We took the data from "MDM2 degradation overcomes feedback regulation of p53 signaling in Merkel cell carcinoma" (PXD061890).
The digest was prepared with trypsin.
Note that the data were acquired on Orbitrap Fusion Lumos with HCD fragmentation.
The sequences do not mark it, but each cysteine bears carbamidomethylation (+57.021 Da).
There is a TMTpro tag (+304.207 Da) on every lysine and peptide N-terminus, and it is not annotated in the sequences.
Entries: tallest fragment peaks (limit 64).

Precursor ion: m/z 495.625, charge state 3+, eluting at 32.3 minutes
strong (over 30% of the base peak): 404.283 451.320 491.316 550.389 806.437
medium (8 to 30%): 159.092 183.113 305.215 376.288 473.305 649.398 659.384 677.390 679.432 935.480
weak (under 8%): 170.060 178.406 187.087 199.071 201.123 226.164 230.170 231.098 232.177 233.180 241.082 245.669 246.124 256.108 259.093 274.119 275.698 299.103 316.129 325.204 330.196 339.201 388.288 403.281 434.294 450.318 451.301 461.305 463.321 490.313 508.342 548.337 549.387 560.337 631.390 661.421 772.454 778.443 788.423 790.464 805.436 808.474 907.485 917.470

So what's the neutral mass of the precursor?
Evaluating 3 × (m/z − 1.00728) gives 1483.853 Da.

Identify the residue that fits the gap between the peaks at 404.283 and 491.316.
The gap comes to 87.033. The residue that fits is serine (S), residue mass 87.032.

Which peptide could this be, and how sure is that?
VSWEEVK, very strong, 99%

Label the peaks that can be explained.
Imm-W	159.09
y1²⁺	226.16
internal EE-CO	231.10
internal EE-H2O	241.08
internal SW-CO	246.12
internal SW-H2O	256.11
internal EE	259.09
internal SW	274.12
y2²⁺	275.70
tag ion	305.22
internal WE	316.13
a1	376.29
b1	404.28
y1-NH3	434.29
y1	451.32
a2	463.32
b2-H2O	473.31
b2	491.32
y2	550.39
a3	649.40
b3-H2O	659.38
y3-H2O	661.42
b3	677.39
y3	679.43
a4	778.44
b4-H2O	788.42
y4-H2O	790.46
b4	806.44
y4	808.47
a5	907.49
b5-H2O	917.47
b5	935.48